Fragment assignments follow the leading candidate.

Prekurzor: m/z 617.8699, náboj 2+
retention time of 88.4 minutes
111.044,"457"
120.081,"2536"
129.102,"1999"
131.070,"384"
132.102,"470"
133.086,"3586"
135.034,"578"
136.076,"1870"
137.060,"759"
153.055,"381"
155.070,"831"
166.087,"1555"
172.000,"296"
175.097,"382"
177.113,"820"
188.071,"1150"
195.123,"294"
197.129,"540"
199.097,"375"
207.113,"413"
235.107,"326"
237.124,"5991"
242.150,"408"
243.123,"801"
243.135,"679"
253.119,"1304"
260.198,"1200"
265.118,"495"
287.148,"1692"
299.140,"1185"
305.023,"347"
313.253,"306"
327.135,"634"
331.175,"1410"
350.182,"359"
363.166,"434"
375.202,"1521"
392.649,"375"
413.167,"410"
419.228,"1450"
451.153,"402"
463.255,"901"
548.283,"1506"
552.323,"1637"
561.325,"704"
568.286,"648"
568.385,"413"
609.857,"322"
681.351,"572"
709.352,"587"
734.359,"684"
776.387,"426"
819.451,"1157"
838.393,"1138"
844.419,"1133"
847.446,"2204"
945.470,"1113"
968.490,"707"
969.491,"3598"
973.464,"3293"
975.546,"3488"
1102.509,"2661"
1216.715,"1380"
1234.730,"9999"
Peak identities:
y1 +I	132.102
y2 +K	260.198
b4	548.283
b5 +W	734.359
b6 +I	847.446
b7 +K	975.546
b8²⁺ +K	552.323
a6	819.451
p	1234.730
immonium Y	136.076
Plausible peptides:
#1 RYLDWIKKI (98%)
PTMs: none; Chemical formula: C60H95N15O13; Calculated mass: 1233.7234 Da; Precursor mass error: +1.5 ppm; Backbone bonds with an ion: 5 of 8; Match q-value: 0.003; Observed mass: 1233.725 Da; Residues whose order the peaks leave open: R1-D4

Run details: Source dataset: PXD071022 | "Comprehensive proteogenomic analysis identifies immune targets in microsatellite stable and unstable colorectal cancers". Sample source (organism): Homo sapiens. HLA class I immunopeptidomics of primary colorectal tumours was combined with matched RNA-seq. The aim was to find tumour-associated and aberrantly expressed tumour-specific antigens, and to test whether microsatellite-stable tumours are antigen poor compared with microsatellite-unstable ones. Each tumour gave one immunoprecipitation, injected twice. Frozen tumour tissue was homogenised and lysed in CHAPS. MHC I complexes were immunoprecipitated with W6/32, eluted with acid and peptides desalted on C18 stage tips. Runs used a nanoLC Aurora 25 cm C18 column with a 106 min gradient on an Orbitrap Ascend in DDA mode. No digest: the peptides were measured without adding a protease. The peptides were measured on Orbitrap Ascend.